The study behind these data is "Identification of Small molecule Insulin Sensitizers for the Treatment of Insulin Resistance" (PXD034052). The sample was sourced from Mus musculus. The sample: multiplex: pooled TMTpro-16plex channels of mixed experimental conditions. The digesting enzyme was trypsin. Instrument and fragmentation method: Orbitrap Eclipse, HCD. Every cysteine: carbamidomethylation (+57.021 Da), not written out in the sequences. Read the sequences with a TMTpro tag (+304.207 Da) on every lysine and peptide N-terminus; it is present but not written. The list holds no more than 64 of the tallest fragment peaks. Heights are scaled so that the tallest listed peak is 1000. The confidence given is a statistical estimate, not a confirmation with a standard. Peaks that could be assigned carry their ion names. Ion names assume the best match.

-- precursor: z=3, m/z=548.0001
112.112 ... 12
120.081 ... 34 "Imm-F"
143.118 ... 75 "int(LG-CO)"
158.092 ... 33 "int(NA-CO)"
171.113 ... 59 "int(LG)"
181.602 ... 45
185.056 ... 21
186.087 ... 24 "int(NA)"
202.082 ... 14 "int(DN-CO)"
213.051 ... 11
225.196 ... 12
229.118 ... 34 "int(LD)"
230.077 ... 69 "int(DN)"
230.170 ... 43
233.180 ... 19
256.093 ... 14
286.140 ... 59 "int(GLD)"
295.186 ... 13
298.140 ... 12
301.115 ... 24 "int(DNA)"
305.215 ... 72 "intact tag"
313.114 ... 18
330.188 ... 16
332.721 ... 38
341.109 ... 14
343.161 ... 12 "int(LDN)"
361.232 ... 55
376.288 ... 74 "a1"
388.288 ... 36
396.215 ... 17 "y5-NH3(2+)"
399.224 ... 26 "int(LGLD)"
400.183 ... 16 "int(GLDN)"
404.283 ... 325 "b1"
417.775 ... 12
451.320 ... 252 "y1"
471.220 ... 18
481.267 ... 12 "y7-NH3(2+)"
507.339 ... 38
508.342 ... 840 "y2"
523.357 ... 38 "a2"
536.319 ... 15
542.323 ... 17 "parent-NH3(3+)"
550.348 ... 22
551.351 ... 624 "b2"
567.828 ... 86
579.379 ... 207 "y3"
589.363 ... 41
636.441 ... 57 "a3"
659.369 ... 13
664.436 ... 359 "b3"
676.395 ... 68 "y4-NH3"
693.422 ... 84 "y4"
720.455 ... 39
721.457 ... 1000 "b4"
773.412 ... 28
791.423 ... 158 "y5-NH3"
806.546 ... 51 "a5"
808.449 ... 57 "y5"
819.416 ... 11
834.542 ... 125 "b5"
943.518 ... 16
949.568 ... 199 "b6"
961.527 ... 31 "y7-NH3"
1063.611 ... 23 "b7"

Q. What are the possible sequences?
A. VFLGLDNAGK (prob. 99%)

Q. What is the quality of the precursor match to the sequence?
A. The deviation from the calculated m/z of 547.9988 is +2.3 ppm.

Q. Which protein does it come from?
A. Small COPII coat GTPase SAR1A (Sar1a, P36536), residues 29 to 38; it is shared, with other genes numbering 1.

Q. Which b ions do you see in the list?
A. b1, b2, b3, b4, b5, b6 and b7.